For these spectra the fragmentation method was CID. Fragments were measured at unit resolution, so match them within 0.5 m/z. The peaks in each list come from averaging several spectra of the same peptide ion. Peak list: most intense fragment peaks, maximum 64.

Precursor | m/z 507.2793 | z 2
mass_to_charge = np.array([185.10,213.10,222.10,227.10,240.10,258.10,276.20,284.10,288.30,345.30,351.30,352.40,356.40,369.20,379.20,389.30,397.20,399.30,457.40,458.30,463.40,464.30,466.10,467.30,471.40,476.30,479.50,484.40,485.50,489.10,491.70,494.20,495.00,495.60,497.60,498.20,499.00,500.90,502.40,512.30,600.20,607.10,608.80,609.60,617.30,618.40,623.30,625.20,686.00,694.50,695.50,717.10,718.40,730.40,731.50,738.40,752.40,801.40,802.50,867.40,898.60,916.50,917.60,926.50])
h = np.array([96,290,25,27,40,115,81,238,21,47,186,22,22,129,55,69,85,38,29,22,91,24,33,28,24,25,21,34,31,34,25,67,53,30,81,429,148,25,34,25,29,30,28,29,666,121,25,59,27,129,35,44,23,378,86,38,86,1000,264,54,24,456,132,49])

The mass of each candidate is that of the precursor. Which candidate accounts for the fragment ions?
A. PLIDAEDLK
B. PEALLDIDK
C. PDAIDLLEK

C, sequence PDAIDLLEK. Matched ions (b and y): 5 for A, 5 for B and 15 for C.

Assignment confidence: 0.99
Peak labels: y_7 at 801.40, y_5 at 617.30, y_8 at 916.50, precursor-H2O^2 at 498.20, y_6 at 730.40, b_2 at 213.10, y_7 13C at 802.50, b_3 at 284.10, y_8 13C at 917.60, a_4 at 369.20, y_5 13C at 618.40, y_2-H2O at 258.10, a_2 at 185.10, y_6 13C at 731.50, b_4 at 397.20, y_2 at 276.20, y_3 at 389.30, b_5-H2O at 494.20, b_4-H2O at 379.20, b_8 at 867.40, b_7 at 738.40, y_4 at 502.40, b_5 at 512.30